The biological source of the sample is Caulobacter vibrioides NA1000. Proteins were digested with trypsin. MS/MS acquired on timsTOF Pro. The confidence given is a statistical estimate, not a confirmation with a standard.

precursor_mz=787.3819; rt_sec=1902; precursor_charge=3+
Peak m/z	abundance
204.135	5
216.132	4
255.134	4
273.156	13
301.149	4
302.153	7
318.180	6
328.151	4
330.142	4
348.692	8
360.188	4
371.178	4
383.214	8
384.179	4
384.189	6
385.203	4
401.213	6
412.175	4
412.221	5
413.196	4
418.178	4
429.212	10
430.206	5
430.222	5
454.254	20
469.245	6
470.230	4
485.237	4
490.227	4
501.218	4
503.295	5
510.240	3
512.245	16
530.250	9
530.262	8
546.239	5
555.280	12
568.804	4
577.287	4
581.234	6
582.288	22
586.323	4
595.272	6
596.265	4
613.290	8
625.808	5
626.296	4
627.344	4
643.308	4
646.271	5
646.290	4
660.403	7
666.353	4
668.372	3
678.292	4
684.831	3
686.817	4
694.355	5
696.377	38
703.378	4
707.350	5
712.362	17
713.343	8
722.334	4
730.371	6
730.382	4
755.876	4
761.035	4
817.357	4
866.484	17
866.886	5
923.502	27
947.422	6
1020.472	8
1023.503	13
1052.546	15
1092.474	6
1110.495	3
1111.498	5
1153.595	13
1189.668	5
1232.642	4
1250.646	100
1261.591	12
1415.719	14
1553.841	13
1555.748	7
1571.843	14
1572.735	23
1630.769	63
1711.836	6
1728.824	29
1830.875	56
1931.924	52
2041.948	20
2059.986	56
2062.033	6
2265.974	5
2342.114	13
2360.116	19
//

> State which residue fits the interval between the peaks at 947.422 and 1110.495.
The peaks are 163.073 apart, matching tyrosine (Y) with residue mass 163.063.

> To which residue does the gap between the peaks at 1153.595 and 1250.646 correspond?
Difference 97.051, in line with proline (P) (residue mass 97.053).

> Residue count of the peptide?
It contains 23 residues.

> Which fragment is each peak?
- y3 +HAR, 383.214
- y4 +A, 454.254
- y6 +IE, 696.377
- y6^2+, 348.692
- y8 +GL, 866.484
- y9 +G, 923.502
- y10 +E, 1052.546
- y11 +T, 1153.595
- y12 +P, 1250.646
- y13^2+ +Y, 707.350
- y15 +GC(cam), 1630.769
- y17 +TV, 1830.875
- y18 +T, 1931.924
- y19 +Q, 2059.986
- b4, 301.149
- b5 +Q, 429.212
- b6 +T, 530.262
- b8 +TV, 730.371
- b10 +GC(cam), 947.422
- b11 +Y, 1110.495
- y12-18, 1232.642
- y16-18, 1711.836
- b6-18, 512.245
- b7-18, 613.290
- b8-18, 712.362
- b8-17, 713.343
- b11-18, 1092.474
- a4, 273.156
- a5, 401.213
- precursor, 2360.116
- int(PTE), 328.151
- int(PTEGGL), 555.280

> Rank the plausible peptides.
GSGVQTTVGC(cam)YPTEGGLIEAHAR
Confidence in the match: very high
Not ruled out: none

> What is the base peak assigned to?
For m/z 1250.646, the assignment is y12: the last 12 residues (PTEGGLIEAHAR), charge 1+.

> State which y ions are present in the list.
y3, y4, y6, y8, y9, y10, y11, y12, y13, y15, y17, y18 and y19.

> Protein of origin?
Ferrochelatase (hemH, B8GW40), residues 149 to 171.